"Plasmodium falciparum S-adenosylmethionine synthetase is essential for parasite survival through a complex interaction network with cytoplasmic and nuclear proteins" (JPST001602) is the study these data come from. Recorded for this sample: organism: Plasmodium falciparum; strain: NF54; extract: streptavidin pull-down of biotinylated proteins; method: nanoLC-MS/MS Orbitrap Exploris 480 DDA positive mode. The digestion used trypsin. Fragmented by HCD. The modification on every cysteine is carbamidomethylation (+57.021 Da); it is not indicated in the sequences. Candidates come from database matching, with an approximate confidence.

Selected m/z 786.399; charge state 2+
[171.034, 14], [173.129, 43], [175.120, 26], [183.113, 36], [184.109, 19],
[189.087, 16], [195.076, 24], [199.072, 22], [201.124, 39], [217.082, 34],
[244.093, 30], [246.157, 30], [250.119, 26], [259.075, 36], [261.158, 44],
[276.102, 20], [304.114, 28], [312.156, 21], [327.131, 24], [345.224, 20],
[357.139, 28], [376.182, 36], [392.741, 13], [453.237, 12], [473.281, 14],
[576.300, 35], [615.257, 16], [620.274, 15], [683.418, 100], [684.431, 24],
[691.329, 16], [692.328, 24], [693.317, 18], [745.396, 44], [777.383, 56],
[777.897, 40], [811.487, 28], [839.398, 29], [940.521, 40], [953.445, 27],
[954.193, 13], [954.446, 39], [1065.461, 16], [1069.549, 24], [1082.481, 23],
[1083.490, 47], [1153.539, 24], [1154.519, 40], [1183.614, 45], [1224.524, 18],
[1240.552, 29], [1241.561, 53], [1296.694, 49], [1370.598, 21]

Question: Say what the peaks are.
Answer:
y1 +R 175.120
y2 +A 246.157
y3 +V 345.224
y4 +Q 473.281
y6 +PL 683.418
y7 +Q 811.487
y8 +E 940.521
y9 +E 1069.549
y10 +N 1183.614
y11 +L 1296.694
b2 +QM(ox) 276.102
b2-NH3 259.075
b5-NH3 615.257
b9-NH3 1082.481
p-H2O 2+ 777.383
p-NH3 2+ 777.897

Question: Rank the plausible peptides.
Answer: QM(ox)LNEEQPLQVAR
Confidence: 99%
Competing matches: n/a